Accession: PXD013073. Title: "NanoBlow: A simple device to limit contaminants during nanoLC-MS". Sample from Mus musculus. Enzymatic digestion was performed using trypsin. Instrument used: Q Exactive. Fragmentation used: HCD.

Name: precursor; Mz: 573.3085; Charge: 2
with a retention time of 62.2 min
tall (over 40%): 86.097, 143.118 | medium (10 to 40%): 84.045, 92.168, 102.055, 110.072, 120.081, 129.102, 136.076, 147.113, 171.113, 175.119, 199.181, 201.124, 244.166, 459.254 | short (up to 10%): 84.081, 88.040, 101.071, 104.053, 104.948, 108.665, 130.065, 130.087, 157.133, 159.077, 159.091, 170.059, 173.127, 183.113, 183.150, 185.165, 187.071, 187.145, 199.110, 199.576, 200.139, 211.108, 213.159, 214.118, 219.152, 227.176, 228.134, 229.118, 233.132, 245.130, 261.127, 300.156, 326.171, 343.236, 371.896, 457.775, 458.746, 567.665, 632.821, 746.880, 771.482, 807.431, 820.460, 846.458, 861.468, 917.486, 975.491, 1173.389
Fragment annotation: 84.045 Imm-E-H2O | 84.081 Imm-K-NH3 | 86.097 Imm-L/I | 102.055 Imm-E | 104.053 Imm-M | 129.102 y1-H2O | 130.087 y1-NH3 | 143.118 a2 | 147.113 y1 | 171.113 b2 | 244.166 y2 | 300.156 b3 | 343.236 y3 | 846.458 y7 | 975.491 y8
Proposed sequence: AVEVMC[Carbamidomethyl]IVPK - 98%
Modifications: carbamidomethylation on C6
Mass error: +3.5 ppm
Intensity explained: 48%
Observed mass: 1144.602 Da
Residues whose order the peaks leave open: A1-V2, V4-I7